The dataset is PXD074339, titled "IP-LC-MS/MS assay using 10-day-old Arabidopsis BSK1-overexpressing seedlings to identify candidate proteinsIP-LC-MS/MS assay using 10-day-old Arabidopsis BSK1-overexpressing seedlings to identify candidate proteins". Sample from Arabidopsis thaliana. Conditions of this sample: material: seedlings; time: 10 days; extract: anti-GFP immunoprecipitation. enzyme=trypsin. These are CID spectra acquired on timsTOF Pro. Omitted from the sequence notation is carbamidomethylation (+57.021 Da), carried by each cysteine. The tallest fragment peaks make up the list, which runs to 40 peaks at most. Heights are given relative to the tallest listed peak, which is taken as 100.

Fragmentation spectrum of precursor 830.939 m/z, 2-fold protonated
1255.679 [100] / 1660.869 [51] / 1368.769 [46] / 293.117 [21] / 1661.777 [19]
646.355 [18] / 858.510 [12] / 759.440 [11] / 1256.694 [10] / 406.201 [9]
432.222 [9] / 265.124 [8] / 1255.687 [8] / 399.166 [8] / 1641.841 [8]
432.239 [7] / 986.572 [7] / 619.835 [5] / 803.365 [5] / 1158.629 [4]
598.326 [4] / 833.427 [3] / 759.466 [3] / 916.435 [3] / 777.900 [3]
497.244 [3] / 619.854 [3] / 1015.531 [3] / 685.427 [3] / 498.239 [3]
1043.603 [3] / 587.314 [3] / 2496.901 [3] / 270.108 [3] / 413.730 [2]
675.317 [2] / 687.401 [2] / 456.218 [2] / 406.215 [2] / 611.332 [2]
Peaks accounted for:
ion	m/z
y4	432.222
y6	646.355
y7	759.440
y8	858.510
y9	986.572
y10	1043.603
y11	1158.629
y12	1255.679
y13	1368.769
b2	293.117
b3	406.201
b6	675.317
b7	803.365
b9	1015.531
y12-NH3 2+	619.835
a2	265.124
precursor	1660.869
internal-PDGQV	497.244
y12 M+1	1256.694
Rank 1: YELPDGQVITIGAER 0.90
Elemental formula: C73H117N19O25
Monoisotopic mass: 1659.8468 Da
Matched intensity: 78%
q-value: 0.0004
Cleavage: one end was not made by the enzyme
Order not shown by the fragments: Y1-E2, T10-I11, G12-R15